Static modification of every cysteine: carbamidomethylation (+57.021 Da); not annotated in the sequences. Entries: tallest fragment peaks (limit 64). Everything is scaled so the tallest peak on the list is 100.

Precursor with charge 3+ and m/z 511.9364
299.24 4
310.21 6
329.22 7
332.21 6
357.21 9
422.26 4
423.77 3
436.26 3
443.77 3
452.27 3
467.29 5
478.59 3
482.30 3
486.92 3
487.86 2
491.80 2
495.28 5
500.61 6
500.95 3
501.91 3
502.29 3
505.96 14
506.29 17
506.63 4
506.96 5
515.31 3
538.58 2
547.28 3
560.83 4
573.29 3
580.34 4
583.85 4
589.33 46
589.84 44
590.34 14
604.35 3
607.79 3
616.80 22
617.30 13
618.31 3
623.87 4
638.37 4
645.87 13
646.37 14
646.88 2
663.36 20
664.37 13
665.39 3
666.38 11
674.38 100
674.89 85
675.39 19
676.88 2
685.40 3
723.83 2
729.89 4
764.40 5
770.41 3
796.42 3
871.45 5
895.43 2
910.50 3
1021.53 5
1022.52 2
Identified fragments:
y2 310.21
y5 663.36
y6 764.40
y8 1021.53
y9^2 560.83
y10^2 589.33
y11^2 645.87
y12^2 674.38
b4 357.21
b8 770.41
b9 871.45
b9^2 436.26
b13^2 676.88
b6-H2O 495.28
p-H2O^3 506.29
y8 M+1 1022.52
Assignment: GEGLGVKETPQQKY (prob. 0.99)
Theoretical neutral mass: 1532.7835 Da
Mass error: +2.5 ppm
Cleavages seen: 9 of 13
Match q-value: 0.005
Source protein: Dynactin subunit 2 (DCTN2, Q13561)
Protein positions: 90-103
Order not shown by the fragments: G1-E2, K7-E8, P10-Q12

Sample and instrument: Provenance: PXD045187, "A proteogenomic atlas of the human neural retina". This sample is of Homo sapiens origin. Proteogenomic atlas of the healthy human neural retina, combining long-read RNA sequencing, whole-genome sequencing and shotgun proteomics to find novel transcript and protein isoforms. Neural retina from three donors without visual impairment was digested with several proteases to maximise coverage and searched against a custom database of predicted novel open reading frames. Sample conditions: material: neural retina; clinical group: healthy (no visual impairment). Digest: chymotrypsin. The spectra were recorded on timsTOF Pro 2. Fragment m/z values are accurate only to about 0.5.